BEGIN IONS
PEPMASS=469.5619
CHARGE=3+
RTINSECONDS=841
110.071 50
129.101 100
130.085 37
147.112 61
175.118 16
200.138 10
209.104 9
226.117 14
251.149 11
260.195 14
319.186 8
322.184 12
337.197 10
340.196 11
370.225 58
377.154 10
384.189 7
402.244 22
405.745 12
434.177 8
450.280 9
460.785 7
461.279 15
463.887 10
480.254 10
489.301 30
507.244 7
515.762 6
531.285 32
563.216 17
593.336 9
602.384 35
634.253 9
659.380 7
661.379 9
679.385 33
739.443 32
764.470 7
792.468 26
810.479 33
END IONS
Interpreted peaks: immonium H = 110.071, y1 = 175.118, b3 = 377.154, y3 = 402.244, b4 = 434.177, parent-NH3+++ = 463.887, y9++ = 515.762, y4 = 531.285, b5 = 563.216, b6 = 634.253, y5 = 659.380
Peptide: [Gln->pyro-Glu]-QQHGEANKENIR (almost certain)
Mods: cyclisation to pyroglutamate on the N-terminus
Molecular formula: C57H91N21O21
Error: -4.2 ppm
Intensity explained: 23%
Backbone bonds with an ion: 8 of 11
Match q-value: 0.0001
Source protein: Pre-mRNA-splicing factor SPF27 (BCAS2, O75934)
Species: Homo sapiens
Measured neutral mass: 1405.664 Da
Order taken from the database: Q1-H3, N10-I11

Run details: Organism(s): Homo sapiens. Sample details: strain: A549; material: cell lysate immunoprecipitate; genotype: FGFR3 overexpression; extract: anti-FLAG immunoprecipitation. enzyme=trypsin. Spectra from Orbitrap Exploris 480, fragmentation method HCD.